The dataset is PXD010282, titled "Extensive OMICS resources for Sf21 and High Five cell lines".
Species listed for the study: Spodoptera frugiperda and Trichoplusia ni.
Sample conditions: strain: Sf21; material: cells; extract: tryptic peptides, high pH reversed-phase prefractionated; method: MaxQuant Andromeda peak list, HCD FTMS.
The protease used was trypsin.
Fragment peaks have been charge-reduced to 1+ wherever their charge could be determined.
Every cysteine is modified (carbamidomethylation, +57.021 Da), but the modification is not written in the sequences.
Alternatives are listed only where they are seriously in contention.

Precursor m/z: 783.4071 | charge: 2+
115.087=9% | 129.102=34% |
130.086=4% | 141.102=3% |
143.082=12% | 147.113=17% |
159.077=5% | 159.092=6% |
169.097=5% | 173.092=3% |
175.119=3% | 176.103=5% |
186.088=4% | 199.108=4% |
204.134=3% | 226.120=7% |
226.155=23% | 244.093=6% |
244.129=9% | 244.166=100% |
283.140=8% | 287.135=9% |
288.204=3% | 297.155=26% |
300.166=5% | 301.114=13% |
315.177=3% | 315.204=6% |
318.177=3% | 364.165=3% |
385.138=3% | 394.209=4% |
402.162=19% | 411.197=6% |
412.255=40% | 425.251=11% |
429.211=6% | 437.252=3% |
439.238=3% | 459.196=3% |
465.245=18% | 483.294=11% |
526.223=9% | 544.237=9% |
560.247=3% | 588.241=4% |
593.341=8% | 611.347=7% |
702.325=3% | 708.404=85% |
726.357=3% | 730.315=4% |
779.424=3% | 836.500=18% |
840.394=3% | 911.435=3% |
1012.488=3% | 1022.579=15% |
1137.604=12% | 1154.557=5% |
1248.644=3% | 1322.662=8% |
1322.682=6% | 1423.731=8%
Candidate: AATGQDWKPGAAPAPK (99%)
Monoisotopic mass: 1564.7998 Da
Precursor mass error: -0.1 ppm
Cleavages seen: 13 of 15
Residues whose order the peaks leave open: G4-Q5
Fragment assignments: 147.113: y1 | 244.166: y2 | 315.204: y3 | 412.255: y4 | 483.294: y5 | 611.347: y7 | 708.404: y8 | 836.500: y9 | 1022.579: y10 | 1137.604: y11 | 1322.682: y13 | 1423.731: y14 | 143.082: b2 | 244.129: b3 | 429.211: b5 | 544.237: b6 | 730.315: b7 | 1012.488: b10 | 1154.557: b12 | 1322.662: b14 | 129.102: y1-H2O | 130.086: y1-NH3 | 226.155: y2-H2O | 1248.644: y12-NH3 | 226.120: b3-H2O | 283.140: b4-H2O | 411.197: b5-H2O | 526.223: b6-H2O | 840.394: b8-H2O | 115.087: a2 | 702.325: a7 | 141.102: internal AP-CO | 159.077: internal TG | 169.097: internal AP | 173.092: internal AT | 186.088: internal GQ | 244.093: internal QD | 287.135: internal TGQ | 297.155: internal PGAA | 301.114: internal GQD | 394.209: internal PGAAP | 402.162: internal TGQD | 465.245: internal PGAAPA | 159.092: imm W